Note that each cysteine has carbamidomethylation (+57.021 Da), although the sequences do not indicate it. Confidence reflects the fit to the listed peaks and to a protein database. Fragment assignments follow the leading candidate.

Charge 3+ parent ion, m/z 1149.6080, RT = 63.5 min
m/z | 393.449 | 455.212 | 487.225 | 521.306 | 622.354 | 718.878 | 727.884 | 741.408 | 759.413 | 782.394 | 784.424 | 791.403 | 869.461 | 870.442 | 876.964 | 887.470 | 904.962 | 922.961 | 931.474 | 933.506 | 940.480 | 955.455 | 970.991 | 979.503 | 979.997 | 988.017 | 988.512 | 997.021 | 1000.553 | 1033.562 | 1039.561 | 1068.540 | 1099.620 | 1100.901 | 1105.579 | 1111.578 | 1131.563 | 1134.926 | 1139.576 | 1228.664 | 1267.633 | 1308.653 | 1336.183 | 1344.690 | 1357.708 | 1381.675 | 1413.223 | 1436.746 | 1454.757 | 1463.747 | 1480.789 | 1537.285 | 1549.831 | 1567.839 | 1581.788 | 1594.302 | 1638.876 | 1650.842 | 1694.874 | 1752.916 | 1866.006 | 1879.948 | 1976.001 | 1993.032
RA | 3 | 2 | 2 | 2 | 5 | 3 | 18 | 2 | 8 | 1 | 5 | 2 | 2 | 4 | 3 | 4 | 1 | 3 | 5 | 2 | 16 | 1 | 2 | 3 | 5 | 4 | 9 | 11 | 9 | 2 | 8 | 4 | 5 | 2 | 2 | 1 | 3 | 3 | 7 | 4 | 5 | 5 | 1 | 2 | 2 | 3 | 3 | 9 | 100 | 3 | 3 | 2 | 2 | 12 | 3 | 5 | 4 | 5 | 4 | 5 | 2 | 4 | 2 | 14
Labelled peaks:
521.306,y4
622.354,y5 +T
759.413,y6 +H
887.470,y7 +Q
1000.553,y8 +I
1099.620,y9 +V
1228.664,y10 +E
1357.708,y11 +E
1454.757,y12 +P
727.884,y12++
1567.839,y13 +L
784.424,y13++
1638.876,y14 +A
1752.916,y15 +N
876.964,y15++
1866.006,y16 +L
933.506,y16++
1033.562,y18++ +SL
1480.789,y28++
1039.561,y29+++ +R
487.225,b4
955.455,b9
1068.540,b10 +L
1139.576,b11 +A
1267.633,b13 +GA
1381.675,b14 +N
1581.788,b16 +SL
791.403,b16++
1694.874,b17 +L
904.962,b18++ +N
1879.948,b19 +A
940.480,b19++
1993.032,b20 +L
997.021,b20++
1344.690,b26++
1413.223,b27++ +H
1463.747,b28++ +T
1537.285,b29++ +F
1594.302,b30++ +N
1650.842,b31++ +L
741.408,y6-H2O
869.461,y7-H2O
870.442,y7-NH3
1436.746,y12-H2O
718.878,y12-H2O++
1549.831,y13-H2O
782.394,b16-H2O++
931.474,b19-H2O++
1976.001,b20-NH3
988.017,b20-H2O++
988.512,b20-NH3++
1336.183,b26-NH3++
1111.578,a11
455.212,int PEEV
Plausible peptides:
#1 TNDRPSIGNLAGANSLLNALPEEVIQHTFNLK | 0.99
Mods: none | Chemical formula: C150H244N44O49 | Intensity explained: 92% | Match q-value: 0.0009 | Neutral mass: 3445.802 Da

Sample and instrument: Digestion enzyme: trypsin. Mass spectrometer LTQ Orbitrap, fragmentation CID.